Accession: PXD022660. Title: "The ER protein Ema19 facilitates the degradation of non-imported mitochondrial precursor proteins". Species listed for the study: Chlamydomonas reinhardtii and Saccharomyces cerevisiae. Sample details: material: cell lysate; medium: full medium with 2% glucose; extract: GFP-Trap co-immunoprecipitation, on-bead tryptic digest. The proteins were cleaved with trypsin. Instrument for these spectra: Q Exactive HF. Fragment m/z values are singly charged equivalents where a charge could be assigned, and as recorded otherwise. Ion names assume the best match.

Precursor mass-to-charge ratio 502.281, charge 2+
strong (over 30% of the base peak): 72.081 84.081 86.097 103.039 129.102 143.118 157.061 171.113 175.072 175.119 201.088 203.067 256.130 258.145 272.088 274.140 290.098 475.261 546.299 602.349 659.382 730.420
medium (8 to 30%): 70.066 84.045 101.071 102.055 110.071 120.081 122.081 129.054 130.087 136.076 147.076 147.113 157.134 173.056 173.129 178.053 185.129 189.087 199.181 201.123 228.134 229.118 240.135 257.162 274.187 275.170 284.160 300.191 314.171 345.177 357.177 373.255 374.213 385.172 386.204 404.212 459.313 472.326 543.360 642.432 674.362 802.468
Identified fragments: Imm-L/I 86.097, Imm-V 72.081, y5 546.299, y7 730.420, b3-H2O 256.130, y6 659.382, y1 175.119, b2 175.072, b2-H2O 157.061, b3 274.140, y4 475.261, internal SVA 258.145, b4 345.177, a2 147.076, Imm-Q-NH3 84.045, internal SVA-H2O 240.135, y3 374.213, Imm-Q 101.071
Top hit: SSVALATAQR (prob. 99%)
Mods: none; Molecular formula: C41H74N14O15; Calculated mass: 1002.5458 Da; Share of listed intensity explained: 43%; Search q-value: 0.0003; Source protein: Nucleolar protein 13 (NOP13, P53883); Position in protein: 378-387; Organism: Saccharomyces cerevisiae; Observed mass: 1002.547 Da; Order not fixed by the main ion series: A8-Q9